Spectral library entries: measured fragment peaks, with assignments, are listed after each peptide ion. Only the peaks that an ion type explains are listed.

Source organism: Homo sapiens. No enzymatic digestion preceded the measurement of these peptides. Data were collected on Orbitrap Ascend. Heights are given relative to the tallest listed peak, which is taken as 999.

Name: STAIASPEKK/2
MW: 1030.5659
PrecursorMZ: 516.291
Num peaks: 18
129.10 734 y1-18
130.09 295 y1-17
147.11 277 y1
161.09 135 a2
171.08 280 b2-18
189.09 126 b2
242.11 393 b3-18
257.20 46 y2-18
275.21 209 y2
355.20 162 b4-18
373.21 90 b4
501.30 126 y4
507.28 89 p-18^2+
507.78 164 p-17^2+
588.34 266 y5
659.37 792 y6
772.46 419 y7
843.49 999 y8
Probability: 0.99